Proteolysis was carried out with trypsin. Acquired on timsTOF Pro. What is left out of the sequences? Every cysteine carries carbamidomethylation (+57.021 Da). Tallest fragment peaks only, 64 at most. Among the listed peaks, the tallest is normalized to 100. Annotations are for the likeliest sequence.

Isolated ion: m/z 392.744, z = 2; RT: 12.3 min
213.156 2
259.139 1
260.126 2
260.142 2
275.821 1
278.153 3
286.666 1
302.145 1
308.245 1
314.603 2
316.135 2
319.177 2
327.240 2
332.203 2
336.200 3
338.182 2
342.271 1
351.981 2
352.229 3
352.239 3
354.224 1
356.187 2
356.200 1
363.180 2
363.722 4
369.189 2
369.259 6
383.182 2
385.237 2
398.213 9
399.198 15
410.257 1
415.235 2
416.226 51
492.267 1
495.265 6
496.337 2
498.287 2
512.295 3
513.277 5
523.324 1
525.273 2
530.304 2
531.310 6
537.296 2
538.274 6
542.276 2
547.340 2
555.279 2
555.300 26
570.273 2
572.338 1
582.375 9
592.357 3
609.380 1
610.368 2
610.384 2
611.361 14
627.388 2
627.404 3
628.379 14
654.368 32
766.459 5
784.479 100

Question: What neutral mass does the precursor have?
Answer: The neutral mass is 783.473 Da, from (m/z − 1.00728) × 2.

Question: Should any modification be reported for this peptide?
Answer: The answer is no.

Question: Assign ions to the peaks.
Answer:
m/z 319.177: y3
m/z 416.226: y4
m/z 286.666: y5++
m/z 336.200: y6++
m/z 213.156: b2
m/z 369.259: b3
m/z 610.368: b6
m/z 302.145: y3-NH3
m/z 398.213: y4-H2O
m/z 399.198: y4-NH3
m/z 555.300: y5-NH3
m/z 278.153: y5-NH3++
m/z 654.368: y6-NH3
m/z 352.239: b3-NH3
m/z 592.357: b6-H2O
m/z 582.375: a6
m/z 784.479: precursor

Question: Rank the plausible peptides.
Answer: {"LVRPGSR": 0.99}